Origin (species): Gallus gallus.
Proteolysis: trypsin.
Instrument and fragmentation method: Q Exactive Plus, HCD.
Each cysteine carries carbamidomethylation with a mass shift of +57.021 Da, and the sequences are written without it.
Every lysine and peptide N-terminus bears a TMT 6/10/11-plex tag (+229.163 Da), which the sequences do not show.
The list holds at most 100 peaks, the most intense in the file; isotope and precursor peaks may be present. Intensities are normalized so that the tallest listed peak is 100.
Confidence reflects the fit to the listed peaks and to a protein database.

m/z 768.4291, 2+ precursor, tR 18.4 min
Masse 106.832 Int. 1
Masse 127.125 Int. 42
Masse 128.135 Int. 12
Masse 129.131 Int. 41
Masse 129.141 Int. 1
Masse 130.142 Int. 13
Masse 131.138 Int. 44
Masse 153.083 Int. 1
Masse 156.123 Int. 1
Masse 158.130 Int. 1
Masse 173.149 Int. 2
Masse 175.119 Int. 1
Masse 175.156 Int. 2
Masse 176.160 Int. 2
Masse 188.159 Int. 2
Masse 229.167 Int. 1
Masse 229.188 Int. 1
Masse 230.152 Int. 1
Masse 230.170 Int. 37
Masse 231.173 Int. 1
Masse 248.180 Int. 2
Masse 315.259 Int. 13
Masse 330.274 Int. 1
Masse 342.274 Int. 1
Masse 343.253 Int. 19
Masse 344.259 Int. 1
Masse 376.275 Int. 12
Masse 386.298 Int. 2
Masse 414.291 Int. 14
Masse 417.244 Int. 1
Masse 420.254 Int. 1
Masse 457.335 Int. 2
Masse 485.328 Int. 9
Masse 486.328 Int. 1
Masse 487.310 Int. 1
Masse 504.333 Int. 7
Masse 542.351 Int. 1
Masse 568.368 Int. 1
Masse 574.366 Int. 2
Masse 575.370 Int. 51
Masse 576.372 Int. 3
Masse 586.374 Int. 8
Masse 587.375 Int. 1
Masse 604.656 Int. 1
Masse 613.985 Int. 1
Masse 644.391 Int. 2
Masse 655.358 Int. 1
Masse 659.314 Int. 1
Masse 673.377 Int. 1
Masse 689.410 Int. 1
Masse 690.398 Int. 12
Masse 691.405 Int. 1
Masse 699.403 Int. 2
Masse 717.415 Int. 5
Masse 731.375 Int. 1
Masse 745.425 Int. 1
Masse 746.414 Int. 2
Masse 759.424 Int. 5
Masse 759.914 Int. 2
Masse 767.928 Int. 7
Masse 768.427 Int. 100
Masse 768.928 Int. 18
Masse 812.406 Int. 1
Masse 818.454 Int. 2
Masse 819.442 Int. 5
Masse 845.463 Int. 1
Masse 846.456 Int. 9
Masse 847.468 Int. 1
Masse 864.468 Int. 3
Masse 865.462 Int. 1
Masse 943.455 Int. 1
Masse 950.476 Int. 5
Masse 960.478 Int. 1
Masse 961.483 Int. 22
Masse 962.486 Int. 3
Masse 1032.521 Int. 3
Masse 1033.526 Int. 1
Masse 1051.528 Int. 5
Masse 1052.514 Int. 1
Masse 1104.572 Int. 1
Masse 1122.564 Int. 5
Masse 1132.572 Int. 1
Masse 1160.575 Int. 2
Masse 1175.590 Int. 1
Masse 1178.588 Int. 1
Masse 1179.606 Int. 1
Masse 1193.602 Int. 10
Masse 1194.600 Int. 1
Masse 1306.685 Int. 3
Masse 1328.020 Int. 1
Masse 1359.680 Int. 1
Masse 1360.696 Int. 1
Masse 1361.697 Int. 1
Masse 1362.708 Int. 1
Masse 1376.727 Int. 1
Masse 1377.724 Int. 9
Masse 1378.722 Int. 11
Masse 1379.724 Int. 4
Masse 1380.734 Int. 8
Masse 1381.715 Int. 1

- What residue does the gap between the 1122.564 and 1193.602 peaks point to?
  The spacing comes out at 71.038. That corresponds to alanine (A), residue mass 71.037.

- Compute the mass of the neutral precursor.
  That works out to 1534.844 Da: (m/z − 1.00728) × 2.

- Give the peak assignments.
  376.28 is y1 +K, 504.33 is y2 +Q, 575.37 is y3 +A, 690.40 is y4 +N[Deamidated], 819.44 is y5 +E, 950.48 is y6 +M, 1051.53 is y7 +T, 1122.56 is y8 +A, 1193.60 is y9 +A, 343.25 is b1 +I, 414.29 is b2 +A, 485.33 is b3 +A, 586.37 is b4 +T, 717.42 is b5 +M, 846.46 is b6 +E, 961.48 is b7 +N[Deamidated], 1032.52 is b8 +A, 1160.58 is b9 +Q, 487.31 is y2-NH3, 673.38 is y4-NH3, 1175.59 is y9-H2O, 568.37 is b4-H2O, 699.40 is b5-H2O, 315.26 is a1, 386.30 is a2, 457.34 is a3, 759.42 is precursor-H2O(2+), 759.91 is precursor-NH3(2+), 768.43 is precursor(2+), 230.17 is cleaved tag, 127.13 is reporter ion, 128.14 is reporter ion, 129.13 is reporter ion, 129.14 is reporter ion, 130.14 is reporter ion, 131.14 is reporter ion, 231.17 is cleaved tag isotope, 344.26 is b1 isotope, 486.33 is b3 isotope, 576.37 is y3 isotope, 587.38 is b4 isotope, 691.41 is y4 isotope, 768.93 is precursor(2+) isotope, 962.49 is b7 isotope, 1033.53 is b8 isotope, 1194.60 is y9 isotope

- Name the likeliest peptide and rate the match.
  IAATMEN[Deamidated]AQK
How sure: 99%

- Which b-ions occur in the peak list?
  b1, b2, b3, b4, b5, b6, b7, b8 and b9.

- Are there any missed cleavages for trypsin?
  None were missed.